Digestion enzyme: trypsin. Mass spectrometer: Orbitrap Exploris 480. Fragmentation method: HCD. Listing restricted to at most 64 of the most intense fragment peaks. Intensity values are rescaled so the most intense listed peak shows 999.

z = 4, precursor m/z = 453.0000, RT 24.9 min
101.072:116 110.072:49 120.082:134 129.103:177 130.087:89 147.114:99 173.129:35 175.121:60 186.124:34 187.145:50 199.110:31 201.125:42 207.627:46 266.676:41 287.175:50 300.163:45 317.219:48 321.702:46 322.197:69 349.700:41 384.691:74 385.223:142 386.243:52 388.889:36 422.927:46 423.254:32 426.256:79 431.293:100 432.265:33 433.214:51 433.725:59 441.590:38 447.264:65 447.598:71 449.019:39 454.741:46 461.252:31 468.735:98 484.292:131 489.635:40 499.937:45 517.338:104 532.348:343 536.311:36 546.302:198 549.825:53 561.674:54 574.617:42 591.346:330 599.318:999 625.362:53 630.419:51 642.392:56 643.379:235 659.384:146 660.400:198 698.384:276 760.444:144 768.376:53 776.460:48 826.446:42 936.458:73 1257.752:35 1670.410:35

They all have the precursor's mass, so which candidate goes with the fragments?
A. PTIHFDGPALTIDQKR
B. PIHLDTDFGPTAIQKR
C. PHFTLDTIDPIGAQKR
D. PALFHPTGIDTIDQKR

Choose A, PTIHFDGPALTIDQKR. Tally of matched b and y ions: 12 for A, 1 for B, 2 for C and 4 for D.

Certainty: 99%
Peaks accounted for: imm. Q (101.072), imm. H (110.072), imm. F (120.082), y1 (175.121), b2 (199.110), y3-NH3++ (207.627), b7++ (384.691), b8++ (433.214), b9++ (468.735), y13+++ (499.937), y4 (546.302), y10++ (549.825), y5 (659.384), y6 (760.444), b7 (768.376), b9 (936.458)
Probably co-isolated: RIDVDVQTGKVK (3+), giving y1 (147.114), b3 (385.223), b4 (484.292), y5 (532.348), b5 (599.318), b7 (826.446)